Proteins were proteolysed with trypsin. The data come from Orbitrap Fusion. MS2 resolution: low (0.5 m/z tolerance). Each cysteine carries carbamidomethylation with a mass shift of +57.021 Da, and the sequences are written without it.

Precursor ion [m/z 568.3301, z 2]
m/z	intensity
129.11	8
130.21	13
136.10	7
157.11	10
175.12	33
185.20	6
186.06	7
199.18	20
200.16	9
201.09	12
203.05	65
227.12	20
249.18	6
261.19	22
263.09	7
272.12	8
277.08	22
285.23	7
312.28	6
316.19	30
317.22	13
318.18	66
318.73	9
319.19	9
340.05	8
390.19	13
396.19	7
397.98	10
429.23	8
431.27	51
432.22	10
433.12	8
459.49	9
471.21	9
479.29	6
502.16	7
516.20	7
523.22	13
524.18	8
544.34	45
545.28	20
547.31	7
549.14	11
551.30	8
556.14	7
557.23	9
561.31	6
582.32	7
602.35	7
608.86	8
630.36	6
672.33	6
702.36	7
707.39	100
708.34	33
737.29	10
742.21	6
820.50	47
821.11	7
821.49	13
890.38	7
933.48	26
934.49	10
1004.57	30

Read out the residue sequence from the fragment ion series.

Precursor neutral mass is 1134.646 Da (m/z 568.3301, charge state 2+).

y ladder, starting at 19.018 for water plus a proton, read from the C-terminus:
y ion 261.19: +242.17 = perhaps E + L/I, or K/Q + N (order unknown)
y ion 318.18: +56.99 = G
y ion 431.27: +113.09 = L/I
y ion 544.34: +113.07 = L/I
y ion 707.39: +163.05 = Y
y ion 820.50: +113.11 = L/I
y ion 933.48: +112.98 = L/I
y ion 1004.57: +71.09 = A
MH+ minus the last y ion: 131.08 = M

b series, N-terminal end first, starting from the mass of a proton (1.007):
b2 203.05: +202.04 = perhaps A + M, or D + S, or T + T (order unknown)
b3 316.19: +113.14 = L/I
b4 429.23: +113.04 = L/I

The steps fix MALLYLLG[242.17 Da], where a mass stands for residues that they leave open. Any L could be I.

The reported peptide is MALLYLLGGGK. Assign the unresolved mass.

Gap 242.17 -> GGK (242.138)
Total: 1134.647 Da calculated, 1134.646 Da from the precursor.

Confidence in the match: high
Fragment matches: 707.39 (y7); 318.18 (y4); 203.05 (b2); 431.27 (y5); 820.50 (y8); 544.34 (y6); 175.12 (a2); 708.34 (y7 isotope); 316.19 (b3); 1004.57 (y10); 933.48 (y9); 261.19 (y3); 545.28 (y6 isotope); 934.49 (y9 isotope); 432.22 (y5 isotope); 429.23 (b4); 129.11 (y1-18); 136.10 (imm Y); 185.20 (b2-18)